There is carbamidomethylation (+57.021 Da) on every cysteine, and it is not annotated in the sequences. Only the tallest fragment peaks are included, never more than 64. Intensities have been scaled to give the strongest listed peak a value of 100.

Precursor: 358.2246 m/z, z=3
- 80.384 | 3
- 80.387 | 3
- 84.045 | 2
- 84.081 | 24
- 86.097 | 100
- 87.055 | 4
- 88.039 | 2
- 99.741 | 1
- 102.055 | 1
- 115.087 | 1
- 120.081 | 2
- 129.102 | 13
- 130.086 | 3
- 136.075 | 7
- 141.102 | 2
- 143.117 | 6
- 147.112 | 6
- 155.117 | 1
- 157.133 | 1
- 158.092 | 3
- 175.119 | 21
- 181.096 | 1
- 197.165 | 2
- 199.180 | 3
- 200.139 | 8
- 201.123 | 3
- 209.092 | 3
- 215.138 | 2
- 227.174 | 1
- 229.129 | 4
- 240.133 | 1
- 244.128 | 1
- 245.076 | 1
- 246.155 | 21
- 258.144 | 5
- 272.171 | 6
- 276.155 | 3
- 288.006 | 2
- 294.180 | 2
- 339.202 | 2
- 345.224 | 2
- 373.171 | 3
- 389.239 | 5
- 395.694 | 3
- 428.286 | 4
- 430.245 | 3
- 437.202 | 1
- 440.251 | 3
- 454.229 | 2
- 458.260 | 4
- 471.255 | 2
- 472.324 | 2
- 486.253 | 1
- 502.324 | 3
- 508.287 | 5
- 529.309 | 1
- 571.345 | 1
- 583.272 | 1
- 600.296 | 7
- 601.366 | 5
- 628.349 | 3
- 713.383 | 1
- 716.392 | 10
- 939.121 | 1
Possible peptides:
1) KIDTLIIEK, 99%
Monoisotopic mass: 1071.6540 Da | Intensity explained: 50% | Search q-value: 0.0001 | Protein: Putative fad oxidoreductase (A0A3Q0KKL2) | Species: Schistosoma mansoni
Fragment matches:
- 80.384 | 3 = unassigned
- 80.387 | 3 = unassigned
- 84.045 | 2 = imm E-18
- 84.081 | 24 = imm K-17
- 86.097 | 100 = imm L/I
- 87.055 | 4 = unassigned
- 88.039 | 2 = imm D
- 99.741 | 1 = unassigned
- 102.055 | 1 = imm E
- 115.087 | 1 = unassigned
- 120.081 | 2 = unassigned
- 129.102 | 13 = y1-18
- 130.086 | 3 = y1-17
- 136.075 | 7 = unassigned
- 141.102 | 2 = unassigned
- 143.117 | 6 = unassigned
- 147.112 | 6 = y1
- 155.117 | 1 = unassigned
- 157.133 | 1 = unassigned
- 158.092 | 3 = unassigned
- 175.119 | 21 = unassigned
- 181.096 | 1 = unassigned
- 197.165 | 2 = unassigned
- 199.180 | 3 = unassigned
- 200.139 | 8 = unassigned
- 201.123 | 3 = unassigned
- 209.092 | 3 = unassigned
- 215.138 | 2 = unassigned
- 227.174 | 1 = unassigned
- 229.129 | 4 = unassigned
- 240.133 | 1 = unassigned
- 244.128 | 1 = unassigned
- 245.076 | 1 = unassigned
- 246.155 | 21 = unassigned
- 258.144 | 5 = y2-18
- 272.171 | 6 = unassigned
- 276.155 | 3 = y2
- 288.006 | 2 = unassigned
- 294.180 | 2 = unassigned
- 339.202 | 2 = b3-18
- 345.224 | 2 = unassigned
- 373.171 | 3 = unassigned
- 389.239 | 5 = y3
- 395.694 | 3 = unassigned
- 428.286 | 4 = unassigned
- 430.245 | 3 = unassigned
- 437.202 | 1 = unassigned
- 440.251 | 3 = b4-18
- 454.229 | 2 = unassigned
- 458.260 | 4 = b4
- 471.255 | 2 = unassigned
- 472.324 | 2 = unassigned
- 486.253 | 1 = unassigned
- 502.324 | 3 = y4
- 508.287 | 5 = unassigned
- 529.309 | 1 = unassigned
- 571.345 | 1 = b5
- 583.272 | 1 = unassigned
- 600.296 | 7 = unassigned
- 601.366 | 5 = unassigned
- 628.349 | 3 = unassigned
- 713.383 | 1 = unassigned
- 716.392 | 10 = unassigned
- 939.121 | 1 = unassigned
Likely interfering peptide: NIKDEILAR [z=3] - y1 (175.119) | y2 (246.155) | b4 (471.255) | y4 (472.324) | b5 (600.296) | y5 (601.366) | b6 (713.383) | y6 (716.392)

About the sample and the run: The sample derives from Schistosoma mansoni. Recorded for this sample: material: esophageal fragment of adult worm; time: adult, 45 days after mouse infection. Digest: trypsin. Instrument for these spectra: Q Exactive HF.